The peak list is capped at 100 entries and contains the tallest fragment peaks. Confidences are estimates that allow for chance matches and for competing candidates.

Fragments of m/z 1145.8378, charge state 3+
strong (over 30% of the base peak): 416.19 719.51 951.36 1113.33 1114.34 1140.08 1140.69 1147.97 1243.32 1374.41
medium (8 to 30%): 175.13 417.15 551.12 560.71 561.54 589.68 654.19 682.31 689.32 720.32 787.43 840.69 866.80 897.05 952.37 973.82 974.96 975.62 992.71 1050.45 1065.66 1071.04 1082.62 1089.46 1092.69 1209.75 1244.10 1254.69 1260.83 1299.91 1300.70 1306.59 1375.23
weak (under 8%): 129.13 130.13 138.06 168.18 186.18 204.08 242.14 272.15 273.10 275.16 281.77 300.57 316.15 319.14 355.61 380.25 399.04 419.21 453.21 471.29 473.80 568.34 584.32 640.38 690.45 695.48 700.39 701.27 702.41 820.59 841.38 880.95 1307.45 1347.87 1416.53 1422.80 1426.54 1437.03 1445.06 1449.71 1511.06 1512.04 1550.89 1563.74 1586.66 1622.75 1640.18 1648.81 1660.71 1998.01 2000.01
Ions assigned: 175.13 [y1 +R], 281.77 [y5^2], 473.80 [y10^2], 560.71 [y12^2 +SS], 719.51 [y15^2 +TSE], 820.59 [y17^2 +SD], 1065.66 [y22^2], 1243.32 [y25^2 +LLE], 1300.70 [y26^2 +D], 1374.41 [y27^2 +F], 1511.06 [y30^2 +ASD], 416.19 [b4], 689.32 [b7 +ASD], 951.36 [b9 +FD], 589.68 [b11^2 +LL], 1306.59 [b12 +E], 654.19 [b12^2], 1622.75 [b15 +TQS], 1050.45 [b20^2], 787.43 [y8-NH3], 1422.80 [y28-H2O^2], 399.04 [b4-NH3], 129.13 [a1], 186.18 [a2], 1140.08 [prec-H2O^3], 417.15 [b4 M+1], 952.37 [b9 M+1], 1307.45 [b12 M+1]
Plausible peptides: {"RGSDASDFDLLETQSACSDTSESSAAGGQGSSRR": "90%"}
Modified residues: none
Chemical formula: C133H215N45O60S
Monoisotopic mass: 3434.4877 Da
Precursor mass error: +1.1 ppm
Cleavages seen: 14 of 33
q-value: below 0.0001
Source protein: Microtubule-actin cross-linking factor 1, isoforms 6/7 (Macf1, Q69ZZ9)
Protein's organism: Mus musculus
Residues whose order the peaks leave open: R1-D4, A5-D7, T13-S15, A16-C17, S18-D19, S21-E22, A25-Q29, G30-R33

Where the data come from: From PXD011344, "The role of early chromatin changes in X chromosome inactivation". Source species: Mus musculus. Conditions of this sample: strain: TX1072 female embryonic stem cell line or derived clone; material: embryonic stem cell nuclear extract; extract: anti-FLAG immunoprecipitation, on-bead digest. Enzyme used for proteolysis: trypsin. Data were collected with HCD fragmentation on Orbitrap Fusion. MS2 resolution: low (0.5 m/z tolerance).